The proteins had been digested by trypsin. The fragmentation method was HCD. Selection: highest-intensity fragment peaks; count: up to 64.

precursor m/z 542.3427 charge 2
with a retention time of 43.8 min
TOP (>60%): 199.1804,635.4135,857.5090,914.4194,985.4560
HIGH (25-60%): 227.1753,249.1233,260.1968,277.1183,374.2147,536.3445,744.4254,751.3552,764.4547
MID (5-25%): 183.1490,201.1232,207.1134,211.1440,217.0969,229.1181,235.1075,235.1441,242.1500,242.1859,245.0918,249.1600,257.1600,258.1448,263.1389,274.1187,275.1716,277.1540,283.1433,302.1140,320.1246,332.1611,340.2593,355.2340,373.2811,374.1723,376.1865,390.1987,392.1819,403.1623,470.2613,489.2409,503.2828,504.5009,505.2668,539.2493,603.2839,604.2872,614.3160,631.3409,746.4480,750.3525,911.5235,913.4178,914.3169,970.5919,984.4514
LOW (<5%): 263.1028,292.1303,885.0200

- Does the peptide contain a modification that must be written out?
  No.

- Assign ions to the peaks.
    275.17 y2 +QK
  390.20 y3 +D
  503.28 y4 +I
  631.34 y5 +Q
  744.43 y6 +L
  857.51 y7 +L
  970.59 y8 +L
  227.18 b2 +IL
  340.26 b3 +L
  257.16 y2-18
  258.14 y2-17
  614.32 y5-17
  199.18 a2
  355.23 internal-LLQ
  470.26 internal-LQID

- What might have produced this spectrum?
  ILLLQIDQK (99%)

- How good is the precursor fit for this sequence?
  Compared with the calculated m/z (542.3422), the error amounts to +0.8 ppm.

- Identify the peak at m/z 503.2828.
  The peak at m/z 503.2828 is the ion y4, which here means the last 4 residues (IDQK), charge 1+.

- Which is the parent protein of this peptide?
  Alpha-1,4-glucan:maltose-1-phosphate maltosyltransferase (glgE, Q8KAR6), residues 197 to 205.